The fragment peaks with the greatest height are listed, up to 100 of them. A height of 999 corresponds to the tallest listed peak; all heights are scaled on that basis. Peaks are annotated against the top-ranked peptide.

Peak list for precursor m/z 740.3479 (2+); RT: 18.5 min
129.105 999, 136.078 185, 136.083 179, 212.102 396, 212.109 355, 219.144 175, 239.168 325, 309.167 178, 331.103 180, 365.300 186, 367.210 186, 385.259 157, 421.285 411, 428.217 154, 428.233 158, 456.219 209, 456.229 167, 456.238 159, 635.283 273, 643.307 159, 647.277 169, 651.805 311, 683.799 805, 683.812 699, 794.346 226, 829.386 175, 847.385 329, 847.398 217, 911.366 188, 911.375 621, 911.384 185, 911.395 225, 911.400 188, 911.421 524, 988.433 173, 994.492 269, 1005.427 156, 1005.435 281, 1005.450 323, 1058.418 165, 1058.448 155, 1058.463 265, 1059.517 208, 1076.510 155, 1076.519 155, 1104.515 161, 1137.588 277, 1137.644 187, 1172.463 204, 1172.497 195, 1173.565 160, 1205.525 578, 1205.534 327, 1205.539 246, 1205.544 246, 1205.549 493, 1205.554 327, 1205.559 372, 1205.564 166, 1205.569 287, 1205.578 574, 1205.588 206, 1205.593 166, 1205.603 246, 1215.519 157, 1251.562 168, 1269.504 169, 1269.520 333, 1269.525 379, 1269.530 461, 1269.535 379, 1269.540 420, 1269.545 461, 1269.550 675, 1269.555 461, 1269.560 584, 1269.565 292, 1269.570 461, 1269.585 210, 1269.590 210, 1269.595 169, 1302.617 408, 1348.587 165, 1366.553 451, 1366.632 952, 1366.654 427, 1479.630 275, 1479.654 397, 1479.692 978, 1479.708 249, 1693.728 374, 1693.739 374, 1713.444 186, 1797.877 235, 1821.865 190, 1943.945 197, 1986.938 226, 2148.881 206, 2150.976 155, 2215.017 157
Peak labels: 1479.692 is precursor, 1366.632 is y11, 683.812 is y11++, 1269.555 is y10, 1302.617 is y11-CH4SO, 1205.559 is y10-CH4SO, 635.283 is y10++, 1058.463 is y8, 911.395 is y7, 847.398 is y7-CH4SO, 1172.497 is y9, 136.078 is Y immonium, 1251.562 is y10-H2O, 1348.587 is y11-H2O
Ranking:
* LPPNFPYRDDVM[+15.9949] 90%
Precursor error: -3.5 ppm; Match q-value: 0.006; Protein: Lysosomal-associated transmembrane protein 4B (LAPTM4B, Q86VI4); Location: 227-238; Measured neutral mass: 1478.681 Da; Order taken from the database: P6-M12

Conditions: The origin of the sample is Homo sapiens. The peptides under study were measured in the absence of a protease digestion step. Recorded on TripleTOF 5600.